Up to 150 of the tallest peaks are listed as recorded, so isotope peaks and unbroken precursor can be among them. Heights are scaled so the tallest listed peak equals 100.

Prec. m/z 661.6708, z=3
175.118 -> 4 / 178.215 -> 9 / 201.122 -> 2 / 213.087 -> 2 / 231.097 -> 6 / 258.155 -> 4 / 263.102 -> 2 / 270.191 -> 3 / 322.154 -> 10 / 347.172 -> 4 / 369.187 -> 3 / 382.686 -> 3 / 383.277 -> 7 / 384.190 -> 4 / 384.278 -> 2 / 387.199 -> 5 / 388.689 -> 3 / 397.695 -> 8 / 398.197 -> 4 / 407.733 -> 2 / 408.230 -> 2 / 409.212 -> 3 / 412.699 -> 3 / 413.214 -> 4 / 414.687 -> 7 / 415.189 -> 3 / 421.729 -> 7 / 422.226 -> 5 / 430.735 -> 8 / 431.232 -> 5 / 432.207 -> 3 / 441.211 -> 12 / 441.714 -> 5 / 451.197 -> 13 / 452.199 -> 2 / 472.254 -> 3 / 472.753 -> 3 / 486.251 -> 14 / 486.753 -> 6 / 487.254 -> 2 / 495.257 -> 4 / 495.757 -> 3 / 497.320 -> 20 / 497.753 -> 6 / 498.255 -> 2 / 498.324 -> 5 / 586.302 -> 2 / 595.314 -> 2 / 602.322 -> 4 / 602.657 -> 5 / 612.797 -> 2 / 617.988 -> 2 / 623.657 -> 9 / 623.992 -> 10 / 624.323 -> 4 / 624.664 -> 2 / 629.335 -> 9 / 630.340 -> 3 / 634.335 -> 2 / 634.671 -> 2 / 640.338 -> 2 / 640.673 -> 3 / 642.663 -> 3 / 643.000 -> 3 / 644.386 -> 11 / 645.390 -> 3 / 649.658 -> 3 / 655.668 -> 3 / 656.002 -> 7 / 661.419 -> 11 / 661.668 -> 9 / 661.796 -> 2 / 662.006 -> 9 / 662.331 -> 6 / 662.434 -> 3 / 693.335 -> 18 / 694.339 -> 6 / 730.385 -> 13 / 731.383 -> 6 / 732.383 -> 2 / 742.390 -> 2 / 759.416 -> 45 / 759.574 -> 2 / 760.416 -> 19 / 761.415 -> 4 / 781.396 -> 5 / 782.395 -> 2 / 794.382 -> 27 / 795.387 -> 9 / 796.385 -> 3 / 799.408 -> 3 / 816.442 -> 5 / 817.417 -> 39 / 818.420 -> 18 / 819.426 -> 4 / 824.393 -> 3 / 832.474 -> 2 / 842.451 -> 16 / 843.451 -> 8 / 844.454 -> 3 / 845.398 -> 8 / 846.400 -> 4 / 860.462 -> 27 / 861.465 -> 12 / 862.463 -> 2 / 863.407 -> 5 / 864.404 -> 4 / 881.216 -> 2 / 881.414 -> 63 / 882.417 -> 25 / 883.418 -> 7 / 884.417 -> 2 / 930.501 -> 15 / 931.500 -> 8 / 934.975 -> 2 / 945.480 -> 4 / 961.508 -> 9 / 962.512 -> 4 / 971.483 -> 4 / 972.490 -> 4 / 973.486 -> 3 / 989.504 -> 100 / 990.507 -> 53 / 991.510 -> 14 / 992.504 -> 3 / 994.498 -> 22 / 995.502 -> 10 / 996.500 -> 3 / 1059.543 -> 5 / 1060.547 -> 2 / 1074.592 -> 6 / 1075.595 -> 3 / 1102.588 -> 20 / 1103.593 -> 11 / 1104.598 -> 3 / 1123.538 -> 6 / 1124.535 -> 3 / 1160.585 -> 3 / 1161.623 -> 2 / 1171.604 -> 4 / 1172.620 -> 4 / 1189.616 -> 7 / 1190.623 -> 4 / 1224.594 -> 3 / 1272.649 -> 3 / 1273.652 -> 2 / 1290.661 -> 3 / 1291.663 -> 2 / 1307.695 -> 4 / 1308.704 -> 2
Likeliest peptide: RLLNFDTELSTK[GG]EM[Oxidation]R (99%)
Chemical formula: C83H139N25O29S; Calculated monoisotopic mass: 1981.9891 Da; Precursor error: +0.7 ppm; Bonds covered: 13 of 14; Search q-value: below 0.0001; Protein match: E3 ubiquitin-protein ligase RNF213 (RNF213, Q63HN8); Position in protein: 4660-4674; Observed mass: 1981.991 Da
What each peak is: 989.504 is b8, 881.414 is y6, 990.507 is b8 isotope, 759.416 is b6, 817.417 is y6-CH4SO, 794.382 is y5, 860.462 is b7, 882.417 is y6 isotope, 994.498 is y7, 1102.588 is b9, 497.320 is b4, 760.416 is b6 isotope, 818.420 is y6-CH4SO isotope, 693.335 is y4, 842.451 is b7-H2O, 930.501 is y7-CH4SO, 991.510 is b8 2nd isotope, 486.251 is b8-H2O 2+, 451.197 is y3, 730.385 is y5-CH4SO, 441.211 is y6 2+, 861.465 is b7 isotope, 644.386 is b5, 1103.593 is b9 isotope, 995.502 is y7 isotope, 322.154 is y2, 629.335 is y4-CH4SO, 661.668 is precursor 3+, 795.387 is y5 isotope, 662.006 is precursor 3+ isotope, 961.508 is a8, 843.451 is b7-H2O isotope, 397.695 is y5 2+, 430.735 is b7 2+, 931.500 is y7-CH4SO isotope, 421.729 is b7-H2O 2+, 883.418 is y6 2nd isotope, 383.277 is b3, 1189.616 is b10, 497.753 is y7 2+, 1123.538 is y8, 231.097 is int(TE), 731.383 is y5-CH4SO isotope, 694.339 is y4 isotope, 486.753 is b8-H2O 2+ isotope, 1074.592 is a9, 1059.543 is y8-CH4SO, 863.407 is y6-H2O, 422.226 is b7-NH3 2+, 387.199 is y3-CH4SO, 441.714 is y6 2+ isotope, 431.232 is b7 2+ isotope, 498.324 is b4 isotope, 175.118 is y1, 495.257 is b8 2+, 819.426 is y6-CH4SO 2nd isotope, 1190.623 is b10 isotope, 398.197 is y5 2+ isotope, 258.155 is y2-CH4SO, 962.512 is a8 isotope, 1171.604 is b10-H2O, 761.415 is b6 2nd isotope, 864.404 is y6-H2O isotope, 347.172 is y4 2+, 409.212 is y6-CH4SO 2+, 1224.594 is y9, 1124.535 is y8 isotope, 432.207 is y6-H2O 2+, 270.191 is b2, 645.390 is b5 isotope, 1104.598 is b9 2nd isotope, 1160.585 is y9-CH4SO, 1075.595 is a9 isotope, 640.673 is precursor-CH4SO 3+ isotope, 996.500 is y7 2nd isotope, 992.504 is b8 3rd isotope, 796.385 is y5 2nd isotope, 844.454 is b7-H2O 2nd isotope, 495.757 is b8 2+ isotope, 1272.649 is b11-H2O, 655.668 is precursor-H2O 3+, 388.689 is y5-H2O 2+, 1290.661 is b11, 630.340 is y4-CH4SO isotope, 452.199 is y3 isotope, 384.278 is b3 isotope, 742.390 is b6-NH3, 263.102 is int(FD), 884.417 is y6 3rd isotope, 1060.547 is y8-CH4SO isotope, 862.463 is b7 2nd isotope, 1291.663 is b11 isotope, 487.254 is b8-H2O 2+ 2nd isotope, 612.797 is y9 2+, 498.255 is y7 2+ isotope, 1273.652 is b11-H2O isotope, 732.383 is y5-CH4SO 2nd isotope, 595.314 is b10 2+, 213.087 is int(TE-H2O), 640.338 is precursor-CH4SO 3+, 201.122 is int(LS), 1161.623 is a10

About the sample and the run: The origin of the sample is Homo sapiens. Conditions of this sample: strain: HEK293T; material: cells; genotype: mysterin wild type overexpression; extract: K-ε-GG ubiquitin remnant peptide enrichment. Proteolysis was carried out with trypsin. Measured on Orbitrap Fusion Lumos (HCD).